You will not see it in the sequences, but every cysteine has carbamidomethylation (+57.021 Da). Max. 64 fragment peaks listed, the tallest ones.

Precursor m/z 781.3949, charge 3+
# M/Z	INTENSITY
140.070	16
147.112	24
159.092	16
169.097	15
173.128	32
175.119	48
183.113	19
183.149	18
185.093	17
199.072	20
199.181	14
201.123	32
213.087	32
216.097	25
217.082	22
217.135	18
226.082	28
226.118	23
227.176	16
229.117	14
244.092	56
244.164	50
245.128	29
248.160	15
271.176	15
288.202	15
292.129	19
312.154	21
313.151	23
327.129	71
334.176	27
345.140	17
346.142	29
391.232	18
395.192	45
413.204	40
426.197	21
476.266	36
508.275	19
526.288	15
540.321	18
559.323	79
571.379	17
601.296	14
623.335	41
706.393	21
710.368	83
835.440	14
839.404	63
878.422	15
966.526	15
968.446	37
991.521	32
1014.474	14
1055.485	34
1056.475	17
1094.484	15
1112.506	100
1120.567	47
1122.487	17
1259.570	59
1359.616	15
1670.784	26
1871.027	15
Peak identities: y1 +R at 175.119; y2 +I at 288.202; y4 +GM at 476.266; y5 +F at 623.335; y6 +S at 710.368; y7 +E at 839.404; y8 +E at 968.446; y9 +S at 1055.485; y10 +G at 1112.506; y11 +F at 1259.570; y16 at 1670.784; y2-17 at 271.176; y10-18 at 1094.484; b2-18 at 213.087; b3-18 at 312.154; b4-18 at 413.204; b5-18 at 526.288; b10-18 at 966.526; GAS internal at 216.097; PGA internal at 226.118; FGS internal at 292.129; PGAS internal at 313.151; SVF internal at 334.176
Interpretation: ETVTLKPGASVFGSEESFGMIR, high, 99%
PTMs: none
Molecular formula: C103H164N26O34S
Calculated monoisotopic mass: 2341.1624 Da
Precursor mass error: +0.2 ppm
Bond coverage: 11 of 21
Protein match: Succinyl-CoA:3-ketoacid-coenzyme A transferase (MMYC01_201339, A0A175WF01)
Residues: 376-397
Organism: Madurella mycetomatis
Residues whose order the peaks leave open: E1-K6, P7-V11, G19-M20

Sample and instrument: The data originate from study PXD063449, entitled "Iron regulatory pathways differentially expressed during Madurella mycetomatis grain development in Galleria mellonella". The sample derives from Madurella mycetomatis. Sample conditions: strain: MM55; material: mycelia; treatment: iron limitation; time: 7 days; medium: iron-deplete yeast nitrogen base with glucose and glutamine, pH 6.5; extract: SDS lysate, FASP tryptic digest. The protease used was trypsin. The mass spectrometer used was Q Exactive, with HCD as the fragmentation method.